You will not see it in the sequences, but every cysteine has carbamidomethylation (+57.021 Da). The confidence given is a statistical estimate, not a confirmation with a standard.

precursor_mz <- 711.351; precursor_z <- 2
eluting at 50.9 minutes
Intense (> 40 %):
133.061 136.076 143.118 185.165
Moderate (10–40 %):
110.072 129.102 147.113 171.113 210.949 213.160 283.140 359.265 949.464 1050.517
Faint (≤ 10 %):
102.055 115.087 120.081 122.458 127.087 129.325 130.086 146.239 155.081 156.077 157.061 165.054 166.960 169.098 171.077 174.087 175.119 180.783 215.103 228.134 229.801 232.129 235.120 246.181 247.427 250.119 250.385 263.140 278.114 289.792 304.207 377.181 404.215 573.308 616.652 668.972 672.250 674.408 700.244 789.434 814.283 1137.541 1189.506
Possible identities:
  GLNSTCDDSILVK	confident
Modifications: only the fixed ones | From protein: Hexokinase-1 (HK1, P19367) | Residues: 808-820 | Organism: Homo sapiens | Neutral mass: 1420.687 Da | Peptide ends: one end was not made by the enzyme
Ions assigned:
129.102 y1-H2O
130.086 y1-NH3
143.118 a2
147.113 y1
171.113 b2
246.181 y2
359.265 y3
674.408 y6
789.434 y7
949.464 y8
1050.517 y9
1137.541 y10

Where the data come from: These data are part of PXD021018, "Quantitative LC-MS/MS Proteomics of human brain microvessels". Material from Homo sapiens was analysed. The proteins had been digested by trypsin. MS/MS on Q Exactive HF, fragmentation by HCD.